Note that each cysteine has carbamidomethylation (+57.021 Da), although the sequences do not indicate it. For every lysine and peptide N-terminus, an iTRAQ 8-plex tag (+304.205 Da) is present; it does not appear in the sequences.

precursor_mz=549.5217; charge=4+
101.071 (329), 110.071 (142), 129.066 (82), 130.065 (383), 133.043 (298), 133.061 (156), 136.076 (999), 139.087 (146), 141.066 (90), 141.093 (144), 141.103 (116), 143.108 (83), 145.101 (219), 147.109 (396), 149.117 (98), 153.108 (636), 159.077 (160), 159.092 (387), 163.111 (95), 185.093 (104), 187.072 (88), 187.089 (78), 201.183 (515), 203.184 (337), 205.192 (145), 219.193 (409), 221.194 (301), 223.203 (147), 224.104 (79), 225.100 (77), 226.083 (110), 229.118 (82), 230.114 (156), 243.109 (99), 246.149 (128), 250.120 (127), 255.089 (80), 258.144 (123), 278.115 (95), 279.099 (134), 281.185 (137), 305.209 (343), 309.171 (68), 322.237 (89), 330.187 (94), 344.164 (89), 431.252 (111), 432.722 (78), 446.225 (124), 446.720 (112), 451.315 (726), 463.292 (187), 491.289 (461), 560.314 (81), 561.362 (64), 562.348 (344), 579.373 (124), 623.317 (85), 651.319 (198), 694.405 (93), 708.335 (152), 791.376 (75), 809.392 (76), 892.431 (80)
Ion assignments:
- 451.315: y1
- 579.373: y2
- 694.405: y3
- 491.289: b1
- 651.319: b2
- 708.335: b3
- 809.392: b4
- 561.362: y2-H2O
- 562.348: y2-NH3
- 791.376: b4-H2O
- 892.431: b5-H2O
- 463.292: a1
- 101.071: Q immonium
- 133.043: C(cam) immonium
- 136.076: Y immonium
- 159.092: W immonium
- 305.209: cleaved tag
Proposed peptide: WCGTTQNYDADQK
Estimated confidence: 0.99
PTMs: only the fixed ones | Explained intensity: 40% | Species: Capra hircus

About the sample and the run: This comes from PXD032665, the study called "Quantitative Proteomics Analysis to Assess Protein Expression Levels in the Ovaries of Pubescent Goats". The sample is from Capra hircus. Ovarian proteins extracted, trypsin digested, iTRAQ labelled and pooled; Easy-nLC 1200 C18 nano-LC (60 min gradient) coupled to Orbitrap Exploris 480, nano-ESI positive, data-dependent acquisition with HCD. The sample: strain: Anhui white goat; material: ovary; itraq mix: prepubertal and pubertal ovaries. Digestion protease: trypsin.